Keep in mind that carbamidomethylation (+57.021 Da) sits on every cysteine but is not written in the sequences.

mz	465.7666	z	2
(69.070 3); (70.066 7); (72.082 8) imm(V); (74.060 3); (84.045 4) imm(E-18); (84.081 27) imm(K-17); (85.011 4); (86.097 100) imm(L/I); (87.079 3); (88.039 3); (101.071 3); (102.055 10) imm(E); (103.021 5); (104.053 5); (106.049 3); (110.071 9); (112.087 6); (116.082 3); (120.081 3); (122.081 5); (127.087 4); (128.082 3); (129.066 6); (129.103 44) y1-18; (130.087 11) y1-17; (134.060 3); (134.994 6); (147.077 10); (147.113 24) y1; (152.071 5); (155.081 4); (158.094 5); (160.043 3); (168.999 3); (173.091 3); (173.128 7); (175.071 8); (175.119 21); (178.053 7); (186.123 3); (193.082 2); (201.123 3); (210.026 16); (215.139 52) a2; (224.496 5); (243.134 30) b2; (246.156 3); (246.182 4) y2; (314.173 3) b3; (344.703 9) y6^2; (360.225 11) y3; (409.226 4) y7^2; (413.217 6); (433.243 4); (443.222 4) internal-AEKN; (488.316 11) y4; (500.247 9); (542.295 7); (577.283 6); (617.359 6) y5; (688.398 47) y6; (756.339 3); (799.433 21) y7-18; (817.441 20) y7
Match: IEAEKNVK
Confidence in the match: 0.99
Chemical formula: C40H71N11O14
Monoisotopic mass: 929.5182 Da
Precursor error: +0.5 ppm
Matched intensity: 66%
Taxon: Saccharomyces cerevisiae
Precursor neutral mass: 929.519 Da

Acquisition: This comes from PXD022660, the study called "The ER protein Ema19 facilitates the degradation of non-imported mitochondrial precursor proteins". Species in the dataset: Chlamydomonas reinhardtii and Saccharomyces cerevisiae. Sample details: material: cell lysate; medium: full medium with 2% glucose; extract: GFP-Trap co-immunoprecipitation, on-bead tryptic digest. Digest: trypsin. The experiment used Q Exactive HF as its mass spectrometer. Fragment peaks have been charge-reduced to 1+ wherever their charge could be determined.